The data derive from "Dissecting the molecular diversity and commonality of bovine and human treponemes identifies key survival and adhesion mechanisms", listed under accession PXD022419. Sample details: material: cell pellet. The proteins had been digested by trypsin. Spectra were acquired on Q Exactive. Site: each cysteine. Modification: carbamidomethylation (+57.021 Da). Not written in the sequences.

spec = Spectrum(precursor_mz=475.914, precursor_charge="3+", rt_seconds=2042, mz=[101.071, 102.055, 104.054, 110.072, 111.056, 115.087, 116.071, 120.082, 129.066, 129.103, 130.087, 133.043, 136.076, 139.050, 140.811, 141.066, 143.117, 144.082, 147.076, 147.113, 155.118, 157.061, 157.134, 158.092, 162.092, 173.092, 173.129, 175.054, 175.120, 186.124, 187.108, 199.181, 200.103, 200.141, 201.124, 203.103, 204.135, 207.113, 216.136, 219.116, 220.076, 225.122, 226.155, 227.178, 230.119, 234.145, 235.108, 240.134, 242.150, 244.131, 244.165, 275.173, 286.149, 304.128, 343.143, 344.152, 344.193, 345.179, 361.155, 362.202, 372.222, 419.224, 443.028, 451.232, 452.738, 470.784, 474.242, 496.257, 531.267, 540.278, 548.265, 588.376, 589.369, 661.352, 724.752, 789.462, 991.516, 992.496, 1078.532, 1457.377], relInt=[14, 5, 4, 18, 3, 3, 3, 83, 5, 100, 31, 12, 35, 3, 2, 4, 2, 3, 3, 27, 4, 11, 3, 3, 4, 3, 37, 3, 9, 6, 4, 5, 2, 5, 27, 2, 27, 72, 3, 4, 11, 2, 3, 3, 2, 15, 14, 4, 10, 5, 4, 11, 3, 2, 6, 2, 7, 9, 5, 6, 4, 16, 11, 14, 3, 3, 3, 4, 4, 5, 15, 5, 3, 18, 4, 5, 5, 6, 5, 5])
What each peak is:
y1 +K 147.113
y2 +G 204.135
y3 +A 275.173
y4 +S 362.202
y5 +G 419.224
y6 +E 548.265
y7 +L 661.352
y9²⁺ +DK 452.738
y10 +S 991.516
y10²⁺ 496.257
y11 +S 1078.532
b2 +IS 201.124
y1-H2O 129.103
y1-NH3 130.087
y2-H2O 186.124
y2-NH3 187.108
y4-H2O 344.193
y4-NH3 345.179
y4-NH3²⁺ 173.092
y11-NH3²⁺ 531.267
a2 173.129
int AG-CO 101.071
int AG 129.066
int SF-CO 207.113
int DK-CO 216.136
int SF 235.108
int DK 244.131
immonium E 102.055
immonium F 120.082
Putative IDs:
1. ISFSSDKLEGSAGK (0.99)
Modified residues: none | Molecular formula: C61H100N16O23 | Explained intensity: 66% | Observed mass: 1424.720 Da | Order not fixed by the main ion series: I1-S2, D6-K7